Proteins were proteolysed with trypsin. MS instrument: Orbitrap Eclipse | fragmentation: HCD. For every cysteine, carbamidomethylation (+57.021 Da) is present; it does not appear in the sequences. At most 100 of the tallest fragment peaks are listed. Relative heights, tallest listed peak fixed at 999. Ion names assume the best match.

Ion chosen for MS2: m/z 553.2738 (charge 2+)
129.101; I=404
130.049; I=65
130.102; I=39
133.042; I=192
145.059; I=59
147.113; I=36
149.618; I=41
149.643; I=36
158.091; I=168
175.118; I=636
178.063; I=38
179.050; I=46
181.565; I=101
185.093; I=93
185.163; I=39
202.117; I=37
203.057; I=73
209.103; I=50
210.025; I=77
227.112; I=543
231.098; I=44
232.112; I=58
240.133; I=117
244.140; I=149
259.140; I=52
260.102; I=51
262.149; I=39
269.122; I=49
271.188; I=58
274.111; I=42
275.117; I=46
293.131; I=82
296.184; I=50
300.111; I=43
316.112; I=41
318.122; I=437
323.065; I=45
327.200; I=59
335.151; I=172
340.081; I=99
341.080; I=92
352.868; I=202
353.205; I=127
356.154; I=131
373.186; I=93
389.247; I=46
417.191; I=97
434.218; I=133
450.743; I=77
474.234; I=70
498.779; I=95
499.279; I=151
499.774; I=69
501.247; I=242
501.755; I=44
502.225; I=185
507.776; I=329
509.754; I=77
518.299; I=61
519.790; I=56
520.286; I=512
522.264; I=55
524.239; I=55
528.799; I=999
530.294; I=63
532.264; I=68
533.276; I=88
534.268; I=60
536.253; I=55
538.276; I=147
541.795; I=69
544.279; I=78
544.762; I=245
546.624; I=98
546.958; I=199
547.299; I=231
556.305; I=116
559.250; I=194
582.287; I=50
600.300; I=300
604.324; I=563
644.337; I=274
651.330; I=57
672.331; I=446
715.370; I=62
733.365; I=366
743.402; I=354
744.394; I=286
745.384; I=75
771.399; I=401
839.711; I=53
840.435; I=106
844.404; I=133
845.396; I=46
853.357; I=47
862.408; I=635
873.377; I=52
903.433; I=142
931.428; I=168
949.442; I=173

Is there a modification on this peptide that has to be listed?
None.

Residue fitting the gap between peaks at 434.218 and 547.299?
The separation is 113.081, consistent with leucine or isoleucine (L/I) at residue mass 113.084.

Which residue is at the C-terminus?
That is arginine (R).

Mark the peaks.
{"133.04": "imm C(cam)", "158.09": "y1-NH3", "175.12": "y1", "227.11": "b2-NH3", "244.14": "b2", "316.11": "internal EEG", "318.12": "y2-NH3", "335.15": "y2", "356.15": "b3-NH3", "373.19": "b3", "417.19": "y3-NH3", "434.22": "y3", "474.23": "a4", "501.25": "y8-NH3 2+", "502.23": "b4", "509.75": "y8 2+", "544.76": "p-NH3 2+", "547.30": "y4", "559.25": "b5", "604.32": "y5", "644.34": "a6", "672.33": "b6", "733.37": "y6", "743.40": "a7", "771.40": "b7", "844.40": "y7-H2O", "862.41": "y7", "903.43": "a8", "931.43": "b8"}

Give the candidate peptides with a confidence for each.
SREEGLVCR - 99%